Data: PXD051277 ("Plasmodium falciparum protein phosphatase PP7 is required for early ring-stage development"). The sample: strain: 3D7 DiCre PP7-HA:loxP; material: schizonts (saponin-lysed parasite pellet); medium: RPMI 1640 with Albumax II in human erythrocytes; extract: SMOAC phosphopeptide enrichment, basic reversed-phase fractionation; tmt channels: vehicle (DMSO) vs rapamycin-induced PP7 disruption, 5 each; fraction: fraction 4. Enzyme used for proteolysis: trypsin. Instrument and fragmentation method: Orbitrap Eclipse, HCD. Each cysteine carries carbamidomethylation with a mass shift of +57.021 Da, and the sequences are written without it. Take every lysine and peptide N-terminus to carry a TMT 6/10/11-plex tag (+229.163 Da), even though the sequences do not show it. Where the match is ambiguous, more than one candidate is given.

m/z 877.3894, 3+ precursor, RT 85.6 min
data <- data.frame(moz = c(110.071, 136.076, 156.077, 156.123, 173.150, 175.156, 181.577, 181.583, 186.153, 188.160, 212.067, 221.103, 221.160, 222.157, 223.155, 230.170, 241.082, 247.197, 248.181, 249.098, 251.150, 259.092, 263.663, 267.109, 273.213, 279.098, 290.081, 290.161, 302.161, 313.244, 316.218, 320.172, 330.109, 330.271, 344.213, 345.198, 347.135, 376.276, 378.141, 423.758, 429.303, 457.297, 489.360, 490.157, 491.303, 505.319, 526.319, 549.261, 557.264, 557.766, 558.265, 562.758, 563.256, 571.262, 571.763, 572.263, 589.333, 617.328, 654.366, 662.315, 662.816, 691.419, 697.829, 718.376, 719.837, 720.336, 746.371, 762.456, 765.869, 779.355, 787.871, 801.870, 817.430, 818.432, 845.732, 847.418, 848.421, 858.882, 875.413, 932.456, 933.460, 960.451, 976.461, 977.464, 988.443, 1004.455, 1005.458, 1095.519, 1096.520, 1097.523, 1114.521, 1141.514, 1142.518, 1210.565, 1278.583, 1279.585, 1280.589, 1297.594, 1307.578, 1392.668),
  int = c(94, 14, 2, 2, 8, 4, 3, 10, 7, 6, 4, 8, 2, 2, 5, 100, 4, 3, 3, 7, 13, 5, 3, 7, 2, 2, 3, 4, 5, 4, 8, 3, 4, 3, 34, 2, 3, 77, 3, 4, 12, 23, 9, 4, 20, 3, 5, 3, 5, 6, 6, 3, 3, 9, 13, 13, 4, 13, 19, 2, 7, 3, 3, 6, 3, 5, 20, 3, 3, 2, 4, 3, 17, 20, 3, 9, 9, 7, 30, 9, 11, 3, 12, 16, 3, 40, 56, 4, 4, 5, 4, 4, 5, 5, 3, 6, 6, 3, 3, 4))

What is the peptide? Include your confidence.
NICEEEHLS[Phospho]NYDYYDK [99%]

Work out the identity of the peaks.
376.276: y(1) +K
491.303: y(2) +D
654.366: y(3) +Y
817.430: y(4) +Y
932.456: y(5) +D
1095.519: y(6) +Y
344.213: b(1) +N
457.297: b(2) +I
617.328: b(3) +C
746.371: b(4) +E
875.413: b(5) +E
1004.455: b(6) +E
1141.514: b(7) +H
571.262: b(7)^2
1278.583: y(8)-H3PO4
662.315: b(9)-H3PO4^2
316.218: a(1)
429.303: a(2)
589.333: a(3)
718.376: a(4)
847.418: a(5)
976.461: a(6)
223.155: internal-HL-CO
241.082: internal-EE-H2O
249.098: internal-EH-H2O
251.150: internal-HL
259.092: internal-EE
267.109: internal-EH
279.098: internal-YD
290.081: internal-CE
110.071: imm(H)
136.076: imm(Y)
230.170: intact tag
848.421: a(5) isotope
1096.520: y(6) isotope
1097.523: y(6) 2nd isotope
1142.518: b(7) isotope

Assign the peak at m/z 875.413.
m/z 875.413 is due to b(5), that is, the first 5 residues (NICEE), charge 1+.

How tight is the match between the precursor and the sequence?
Calculation gives m/z 877.3889, hence an error of +0.5 ppm.

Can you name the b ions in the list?
b1, b2, b3, b4, b5, b6 and b7.

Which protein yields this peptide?
PH domain-containing protein (PF3D7_1019600, Q8IJK6), residues 906 to 921.